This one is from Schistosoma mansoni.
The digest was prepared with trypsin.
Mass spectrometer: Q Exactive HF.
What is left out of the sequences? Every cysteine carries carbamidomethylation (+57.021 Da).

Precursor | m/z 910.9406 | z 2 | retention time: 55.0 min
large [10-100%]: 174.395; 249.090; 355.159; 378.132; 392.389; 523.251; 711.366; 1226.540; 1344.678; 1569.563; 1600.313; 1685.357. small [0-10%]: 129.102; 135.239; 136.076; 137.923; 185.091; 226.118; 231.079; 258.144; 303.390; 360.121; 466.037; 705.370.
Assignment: M[Oxidation]TEVPQESVVAVMAEGK
Confidence in the match: 90%
Mods: oxidation on M1
Calculated monoisotopic mass: 1819.8696 Da
Precursor mass error: -1.6 ppm
Cleavages seen: 4 of 16
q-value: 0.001
Order not shown by the fragments: M1-T2, P5-V10, A11-K17
Fragment annotation: y1-H2O 129.102; b2-CH4SO 185.091; internal-PQ 226.118; b2-H2O 231.079; b2 249.090; internal-PQE 355.159; b3-H2O 360.121; b3 378.132; y7 705.370; y13 1344.678